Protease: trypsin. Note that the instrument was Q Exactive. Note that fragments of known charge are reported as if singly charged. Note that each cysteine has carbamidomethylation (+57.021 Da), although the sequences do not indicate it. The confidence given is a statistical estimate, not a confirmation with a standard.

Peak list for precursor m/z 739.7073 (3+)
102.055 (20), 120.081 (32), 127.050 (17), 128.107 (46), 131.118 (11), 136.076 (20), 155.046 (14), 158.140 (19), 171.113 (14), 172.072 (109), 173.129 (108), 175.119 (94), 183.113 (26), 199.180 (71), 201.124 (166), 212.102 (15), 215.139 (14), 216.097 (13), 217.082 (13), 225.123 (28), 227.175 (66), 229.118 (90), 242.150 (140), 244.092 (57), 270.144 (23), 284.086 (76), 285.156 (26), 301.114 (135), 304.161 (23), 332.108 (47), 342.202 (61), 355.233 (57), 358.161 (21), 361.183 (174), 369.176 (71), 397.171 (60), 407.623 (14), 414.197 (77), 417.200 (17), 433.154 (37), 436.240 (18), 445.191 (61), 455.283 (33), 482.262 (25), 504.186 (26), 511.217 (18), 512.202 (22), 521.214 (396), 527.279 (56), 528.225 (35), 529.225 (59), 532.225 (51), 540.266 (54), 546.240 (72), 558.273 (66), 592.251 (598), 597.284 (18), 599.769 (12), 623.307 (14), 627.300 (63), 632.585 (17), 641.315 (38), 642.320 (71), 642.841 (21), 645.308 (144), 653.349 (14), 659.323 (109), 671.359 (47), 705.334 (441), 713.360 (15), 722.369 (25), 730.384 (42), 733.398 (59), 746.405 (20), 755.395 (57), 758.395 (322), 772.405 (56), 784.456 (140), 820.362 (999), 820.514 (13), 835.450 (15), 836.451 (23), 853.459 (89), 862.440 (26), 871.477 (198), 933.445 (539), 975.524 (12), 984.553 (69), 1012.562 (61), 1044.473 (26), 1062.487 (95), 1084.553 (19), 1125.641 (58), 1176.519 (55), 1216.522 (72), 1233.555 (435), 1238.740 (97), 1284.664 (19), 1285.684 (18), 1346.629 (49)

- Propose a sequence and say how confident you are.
  VTSEDLILIGNELDLACGER (0.99)

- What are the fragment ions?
  175.119: y1; 304.161: y2; 361.183: y3; 521.214: y4; 592.251: y5; 705.334: y6; 820.362: y7; 933.445: y8; 1062.487: y9; 1233.555: y11; 1346.629: y12; 201.124: b2; 417.200: b4; 532.225: b5; 645.308: b6; 758.395: b7; 871.477: b8; 984.553: b9; 1284.664: b12; 504.186: y4-NH3; 1044.473: y9-H2O; 1216.522: y11-NH3; 183.113: b2-H2O; 270.144: b3-H2O; 627.300: b6-H2O; 853.459: b8-H2O; 173.129: a2; 171.113: int IG; 172.072: int GN; 199.180: int LI-CO; 216.097: int NE-CO; 217.082: int SE; 227.175: int LI; 229.118: int DL; 244.092: int NE; 285.156: int IGN; 301.114: int GNE; 332.108: int SED; 342.202: int DLI; 358.161: int EDL; 414.197: int IGNE; 433.154: int TSED; 445.191: int SEDL; 455.283: int DLIL; 102.055: imm. E